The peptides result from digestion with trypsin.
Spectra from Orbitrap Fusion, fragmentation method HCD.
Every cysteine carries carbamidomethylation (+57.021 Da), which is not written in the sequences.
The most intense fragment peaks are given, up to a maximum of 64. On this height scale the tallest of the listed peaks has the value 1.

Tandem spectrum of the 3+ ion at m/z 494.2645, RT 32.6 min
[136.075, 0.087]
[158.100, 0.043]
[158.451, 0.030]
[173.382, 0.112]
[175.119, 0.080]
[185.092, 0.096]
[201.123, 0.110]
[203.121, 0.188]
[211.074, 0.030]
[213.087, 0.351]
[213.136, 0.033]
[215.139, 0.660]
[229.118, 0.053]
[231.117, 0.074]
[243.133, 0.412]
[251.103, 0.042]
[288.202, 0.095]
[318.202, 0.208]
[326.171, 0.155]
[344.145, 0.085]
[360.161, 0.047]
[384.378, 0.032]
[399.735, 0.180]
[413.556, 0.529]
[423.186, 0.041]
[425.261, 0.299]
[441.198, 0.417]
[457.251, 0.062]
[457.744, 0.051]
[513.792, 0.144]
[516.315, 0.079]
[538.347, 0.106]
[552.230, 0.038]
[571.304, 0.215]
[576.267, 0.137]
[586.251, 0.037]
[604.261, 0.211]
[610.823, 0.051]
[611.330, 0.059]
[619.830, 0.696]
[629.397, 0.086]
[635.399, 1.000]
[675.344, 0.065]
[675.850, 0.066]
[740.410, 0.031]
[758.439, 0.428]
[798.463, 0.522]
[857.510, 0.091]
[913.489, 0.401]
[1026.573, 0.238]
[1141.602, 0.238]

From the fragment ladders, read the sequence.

For precursor m/z 494.2645 and charge 3+: neutral mass 1479.772 Da.

Reading from the C-terminal end, the y series starts at water plus a proton (19.018):
y1 175.119: +156.101 = R
y2 288.202: +113.083 = L/I
y3 425.261: +137.059 = H
y4 538.347: +113.086 = L/I
y5 635.399: +97.052 = P
y6 798.463: +163.064 = Y
y7 913.489: +115.026 = D
y8 1026.573: +113.084 = L/I
y9 1141.602: +115.029 = D
Gap between the last y ion and the whole peptide (MH+): 339.18 = a gap that this step does not resolve

The steps fix <339.18>DLDYPLHLR, where a mass stands for residues that they leave open. L stands for leucine or isoleucine, which have the same mass.

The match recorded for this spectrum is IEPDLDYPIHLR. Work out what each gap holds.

339.18: IEP, 339.179 by calculation
Calculated mass 1479.772 Da; observed 1479.772 Da.

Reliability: firm, 99%
What each peak is: 635.399 y(5) | 619.830 y(10)++ | 215.139 a(2) | 413.556 y(10)+++ | 798.463 y(6) | 441.198 internal PDLD | 243.133 b(2) | 913.489 y(7) | 213.087 internal PD | 425.261 y(3) | 1026.573 y(8) | 1141.602 y(9) | 571.304 y(9)++ | 604.261 internal PDLDY | 318.202 y(5)++ | 399.735 y(6)++ | 326.171 internal PDL | 513.792 y(8)++ | 201.123 internal DL-CO | 538.347 y(4) | 185.092 internal PD-CO | 288.202 y(2) | 136.075 Imm-Y | 344.145 internal DLD | 175.119 y(1) | 675.850 y(11)-H2O++ isotope | 675.344 y(11)-H2O++ | 457.251 y(7)++ | 611.330 y(10)-H2O++ isotope | 229.118 internal DL | 610.823 y(10)-H2O++ | 213.136 y(3)++
Likely also present: MVEIVERL, charge 2, m/z 494.78; its peaks: 231.117 b(2) | 360.161 b(3) | 516.315 y(4) | 629.397 y(5) | 758.439 y(6) | 857.510 y(7)